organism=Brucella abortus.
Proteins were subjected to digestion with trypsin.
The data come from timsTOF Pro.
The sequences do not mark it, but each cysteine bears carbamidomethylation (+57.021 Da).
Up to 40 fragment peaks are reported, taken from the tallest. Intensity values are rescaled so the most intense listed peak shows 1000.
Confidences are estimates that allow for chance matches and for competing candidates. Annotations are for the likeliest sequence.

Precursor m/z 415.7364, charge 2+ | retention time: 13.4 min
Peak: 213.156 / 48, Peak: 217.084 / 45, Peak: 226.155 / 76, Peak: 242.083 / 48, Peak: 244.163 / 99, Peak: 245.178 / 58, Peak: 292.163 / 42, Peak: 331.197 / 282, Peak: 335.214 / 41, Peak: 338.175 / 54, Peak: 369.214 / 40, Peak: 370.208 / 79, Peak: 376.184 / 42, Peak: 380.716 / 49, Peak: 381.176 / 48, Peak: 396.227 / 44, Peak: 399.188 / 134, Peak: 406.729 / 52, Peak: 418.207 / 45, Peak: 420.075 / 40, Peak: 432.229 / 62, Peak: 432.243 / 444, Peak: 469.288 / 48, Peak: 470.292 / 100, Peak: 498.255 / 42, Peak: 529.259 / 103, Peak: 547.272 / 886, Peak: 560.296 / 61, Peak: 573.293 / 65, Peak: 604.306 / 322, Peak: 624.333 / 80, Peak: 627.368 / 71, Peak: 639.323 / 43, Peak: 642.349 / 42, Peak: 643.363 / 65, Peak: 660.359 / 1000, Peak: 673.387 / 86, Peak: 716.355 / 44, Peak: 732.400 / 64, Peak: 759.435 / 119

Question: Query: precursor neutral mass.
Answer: 829.458 Da, which is the difference m/z − 1.00728 multiplied by 2.

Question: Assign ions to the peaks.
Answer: y2 = 244.16; y3 = 331.20; y4 = 432.24; y5 = 547.27; y6 = 660.36; y7 = 759.44; y2-H2O = 226.16; y5-H2O = 529.26; y6-H2O = 642.35; p-H2O(2+) = 406.73; DT internal = 217.08

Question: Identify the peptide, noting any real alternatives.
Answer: AVIDTSPK
Match probability: 99%
Alternative assignments: none close